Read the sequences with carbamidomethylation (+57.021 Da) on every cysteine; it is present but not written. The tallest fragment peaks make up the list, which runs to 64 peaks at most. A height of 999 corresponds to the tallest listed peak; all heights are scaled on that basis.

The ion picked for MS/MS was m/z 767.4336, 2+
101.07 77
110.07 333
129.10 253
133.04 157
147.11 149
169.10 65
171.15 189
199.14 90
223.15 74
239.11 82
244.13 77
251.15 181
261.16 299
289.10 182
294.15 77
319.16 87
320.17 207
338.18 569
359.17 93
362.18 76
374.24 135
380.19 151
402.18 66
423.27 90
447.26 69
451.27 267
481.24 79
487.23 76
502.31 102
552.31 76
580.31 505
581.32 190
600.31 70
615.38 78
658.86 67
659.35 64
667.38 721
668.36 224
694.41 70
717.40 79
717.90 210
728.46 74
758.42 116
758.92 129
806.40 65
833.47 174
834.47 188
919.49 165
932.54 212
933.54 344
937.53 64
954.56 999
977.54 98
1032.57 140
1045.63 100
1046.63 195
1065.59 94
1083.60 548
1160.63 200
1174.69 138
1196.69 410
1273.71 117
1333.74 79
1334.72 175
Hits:
1) VTHLEPELLQINK 99%
PTMs: none
Formula: C69H116N18O21
Theoretical neutral mass: 1532.8562 Da
Precursor neutral mass: 1532.853 Da
Order not fixed by the main ion series: P6-E7
Peak identities:
147.11  y1
261.16  y2
374.24  y3
615.38  y5
954.56  y8
1083.60  y9
1196.69  y10
1333.74  y11
667.38  y11++
717.90  y12++
338.18  b3
451.27  b4
580.31  b5
806.40  b7
919.49  b8
1032.57  b9
1160.63  b10
1273.71  b11
129.10  y1-H2O
244.13  y2-NH3
937.53  y8-NH3
1065.59  y9-H2O
658.86  y11-NH3++
320.17  b3-H2O
659.35  b6-H2O
423.27  a4
552.31  a5
758.42  precursor-H2O++
758.92  precursor-NH3++
223.15  internal-HL-CO
239.11  internal-TH
251.15  internal-HL
362.18  internal-HLE-H2O
380.19  internal-HLE
481.24  internal-THLE
694.41  internal-PELLQI
101.07  imm(Q)
110.07  imm(H)
Probable co-eluting peptide: VVCQIVSSLVKGDK (2+, m/z 766.43): b2 199.14, y3 319.16, b3 359.17, y4 447.26, b4 487.23, b5 600.31, y8 833.47, y9 932.54

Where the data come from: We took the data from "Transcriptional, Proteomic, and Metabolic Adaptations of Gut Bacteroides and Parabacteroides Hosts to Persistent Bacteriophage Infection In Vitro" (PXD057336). Proteins were subjected to digestion with trypsin. The instrument in this experiment was Orbitrap Exploris 480; ions were fragmented by HCD.